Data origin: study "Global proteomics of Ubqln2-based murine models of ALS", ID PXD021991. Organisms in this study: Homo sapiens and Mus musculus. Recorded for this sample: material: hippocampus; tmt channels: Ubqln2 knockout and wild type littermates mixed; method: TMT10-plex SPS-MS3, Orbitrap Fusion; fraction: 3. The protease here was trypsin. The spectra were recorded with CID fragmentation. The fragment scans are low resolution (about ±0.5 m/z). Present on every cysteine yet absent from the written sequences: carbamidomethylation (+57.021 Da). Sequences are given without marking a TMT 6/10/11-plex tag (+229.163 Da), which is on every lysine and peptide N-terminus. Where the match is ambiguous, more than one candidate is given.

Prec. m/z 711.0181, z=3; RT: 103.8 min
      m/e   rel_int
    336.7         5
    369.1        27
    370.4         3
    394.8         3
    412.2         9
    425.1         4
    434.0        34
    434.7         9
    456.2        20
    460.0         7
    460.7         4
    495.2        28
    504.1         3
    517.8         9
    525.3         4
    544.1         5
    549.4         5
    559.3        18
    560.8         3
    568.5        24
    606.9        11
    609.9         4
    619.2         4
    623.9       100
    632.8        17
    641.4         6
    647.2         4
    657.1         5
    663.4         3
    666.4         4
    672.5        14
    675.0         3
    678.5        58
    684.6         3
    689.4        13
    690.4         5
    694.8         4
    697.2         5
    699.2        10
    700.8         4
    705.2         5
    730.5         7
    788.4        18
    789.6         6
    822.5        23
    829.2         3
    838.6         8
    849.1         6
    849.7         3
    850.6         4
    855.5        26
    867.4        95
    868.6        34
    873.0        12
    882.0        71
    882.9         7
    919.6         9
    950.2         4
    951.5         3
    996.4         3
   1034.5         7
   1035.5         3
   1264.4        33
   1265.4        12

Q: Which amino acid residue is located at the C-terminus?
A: Arginine, R.

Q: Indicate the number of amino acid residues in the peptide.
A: The peptide has 17 residues.

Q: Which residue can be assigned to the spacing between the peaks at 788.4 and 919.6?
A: That is a gap of 131.2, so it matches methionine (M) (residue mass 131.0).

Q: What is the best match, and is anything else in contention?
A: MSLQVMDTEPEGQSPPR (99%)

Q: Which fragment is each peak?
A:
369.1	y3
456.2	y4
641.4	y6
867.4	y8
434.0	y8^2+
996.4	y9
549.4	y10^2+
606.9	y11^2+
689.4	b4
788.4	b5
919.6	b6
1034.5	b7
517.8	b7^2+
568.5	b8^2+
632.8	b9^2+
838.6	b13^2+
882.0	b14^2+
559.3	b8-H2O^2+
623.9	b9-H2O^2+
873.0	b14-H2O^2+
672.5	y12^2+ or b10-H2O^2+
690.4	b4 M+1
789.6	b5 M+1
1035.5	b7 M+1

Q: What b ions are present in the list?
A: b4, b5, b6, b7, b8, b9, b13 and b14.

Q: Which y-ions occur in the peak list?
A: y3, y4, y6, y8, y9, y10 and y11.

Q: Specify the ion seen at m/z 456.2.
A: m/z 456.2 = y4; the last 4 residues (SPPR), charge 1+.